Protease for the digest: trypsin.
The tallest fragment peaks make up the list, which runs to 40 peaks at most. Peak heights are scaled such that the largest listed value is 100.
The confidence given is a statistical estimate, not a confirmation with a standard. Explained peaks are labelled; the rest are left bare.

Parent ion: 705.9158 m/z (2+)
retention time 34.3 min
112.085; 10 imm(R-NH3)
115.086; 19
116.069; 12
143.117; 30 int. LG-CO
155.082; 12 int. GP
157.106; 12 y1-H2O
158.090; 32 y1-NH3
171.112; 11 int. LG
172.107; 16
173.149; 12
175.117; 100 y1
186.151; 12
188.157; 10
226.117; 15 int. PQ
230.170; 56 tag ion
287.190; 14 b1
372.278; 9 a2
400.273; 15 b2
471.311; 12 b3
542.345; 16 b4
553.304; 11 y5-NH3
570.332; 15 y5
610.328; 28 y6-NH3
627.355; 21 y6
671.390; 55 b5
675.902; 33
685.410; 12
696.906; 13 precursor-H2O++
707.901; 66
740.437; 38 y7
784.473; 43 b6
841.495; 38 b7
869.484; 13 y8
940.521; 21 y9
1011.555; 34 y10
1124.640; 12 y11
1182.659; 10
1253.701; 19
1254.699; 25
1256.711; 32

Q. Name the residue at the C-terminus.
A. R, arginine.

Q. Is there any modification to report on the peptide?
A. Yes, as follows: a TMT 6/10/11-plex tag on the N-terminus.

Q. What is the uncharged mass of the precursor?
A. A neutral mass of 1409.817 Da follows from (m/z − 1.00728) × 2.

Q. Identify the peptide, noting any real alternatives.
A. [TMT6plex]-GLAAELGPQGIR (99%)

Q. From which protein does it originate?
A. Uncharacterized protein (HaLaN_13479, A0A699Z2Z4, Haematococcus lacustris), residues 15 to 26.